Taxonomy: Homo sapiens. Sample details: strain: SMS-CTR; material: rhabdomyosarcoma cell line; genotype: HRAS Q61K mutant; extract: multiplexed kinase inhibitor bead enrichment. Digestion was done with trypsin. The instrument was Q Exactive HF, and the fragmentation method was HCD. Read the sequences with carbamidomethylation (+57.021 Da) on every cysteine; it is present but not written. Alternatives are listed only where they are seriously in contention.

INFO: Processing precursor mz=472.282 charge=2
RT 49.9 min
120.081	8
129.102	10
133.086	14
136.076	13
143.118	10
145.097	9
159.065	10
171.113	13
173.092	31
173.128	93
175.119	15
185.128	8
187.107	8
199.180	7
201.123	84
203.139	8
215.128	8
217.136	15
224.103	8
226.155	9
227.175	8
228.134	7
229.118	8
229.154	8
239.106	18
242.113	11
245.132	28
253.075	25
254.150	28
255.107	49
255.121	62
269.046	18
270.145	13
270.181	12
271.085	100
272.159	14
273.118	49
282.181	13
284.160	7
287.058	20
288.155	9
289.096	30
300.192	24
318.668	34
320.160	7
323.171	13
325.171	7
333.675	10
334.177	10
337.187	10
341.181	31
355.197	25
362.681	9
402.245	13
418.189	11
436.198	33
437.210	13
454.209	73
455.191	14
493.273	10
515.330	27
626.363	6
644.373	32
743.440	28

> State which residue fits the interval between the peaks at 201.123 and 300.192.
The gap amounts to 99.069; the matching residue is valine (V) at residue mass 99.068.

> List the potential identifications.
1) SLVELAVGR | 99%

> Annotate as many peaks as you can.
- y1, 175.119
- y4, 402.245
- y5, 515.330
- y6, 644.373
- y7, 743.440
- b2, 201.123
- b3, 300.192
- y6-H2O, 626.363
- b3-H2O, 282.181
- a2, 173.128
- int(AVG), 228.134

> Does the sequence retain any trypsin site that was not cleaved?
No missed sites.